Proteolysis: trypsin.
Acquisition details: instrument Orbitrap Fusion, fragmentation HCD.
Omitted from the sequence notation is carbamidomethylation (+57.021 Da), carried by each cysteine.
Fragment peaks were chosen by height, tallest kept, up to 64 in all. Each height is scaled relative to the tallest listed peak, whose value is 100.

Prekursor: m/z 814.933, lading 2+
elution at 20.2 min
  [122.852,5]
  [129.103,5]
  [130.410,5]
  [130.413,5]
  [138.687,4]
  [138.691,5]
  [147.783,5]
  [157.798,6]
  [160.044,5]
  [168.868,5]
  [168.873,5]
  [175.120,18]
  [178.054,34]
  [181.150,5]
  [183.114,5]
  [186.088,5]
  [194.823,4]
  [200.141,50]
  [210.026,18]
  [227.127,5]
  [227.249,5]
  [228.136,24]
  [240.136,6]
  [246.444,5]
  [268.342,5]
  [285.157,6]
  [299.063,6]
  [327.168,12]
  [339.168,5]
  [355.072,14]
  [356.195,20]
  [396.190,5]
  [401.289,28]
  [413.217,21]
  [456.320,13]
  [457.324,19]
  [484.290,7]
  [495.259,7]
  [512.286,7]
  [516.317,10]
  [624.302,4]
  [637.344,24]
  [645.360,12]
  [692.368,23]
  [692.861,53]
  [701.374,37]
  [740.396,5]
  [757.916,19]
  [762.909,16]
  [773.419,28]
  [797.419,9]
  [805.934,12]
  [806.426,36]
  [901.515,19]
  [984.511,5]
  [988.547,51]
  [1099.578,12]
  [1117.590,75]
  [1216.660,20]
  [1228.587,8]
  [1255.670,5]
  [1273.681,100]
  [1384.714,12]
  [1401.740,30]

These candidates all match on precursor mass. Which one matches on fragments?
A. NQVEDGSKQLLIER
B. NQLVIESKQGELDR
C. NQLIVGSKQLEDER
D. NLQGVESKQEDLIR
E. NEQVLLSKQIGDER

D, i.e. NLQGVESKQEDLIR.

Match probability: 99%
Interpreted peaks: 175.120: y1, 186.088: QG internal, 200.141: a2, 228.136: b2, 285.157: QGV internal, 339.168: b3-NH3, 356.195: b3, 396.190: b4-NH3, 401.289: y3, 413.217: b4, 484.290: a5, 495.259: b5-NH3, 512.286: b5, 516.317: y4, 624.302: b6-NH3, 637.344: y11²⁺, 645.360: y5, 692.368: y12-H2O²⁺, 692.861: y12-NH3²⁺, 701.374: y12²⁺, 757.916: y13²⁺, 773.419: y6, 805.934: precursor-H2O²⁺, 806.426: precursor-NH3²⁺, 901.515: y7, 984.511: b9, 988.547: y8, 1099.578: y9-H2O, 1117.590: y9, 1216.660: y10, 1228.587: b11, 1255.670: y11-H2O, 1273.681: y11, 1384.714: y12-NH3, 1401.740: y12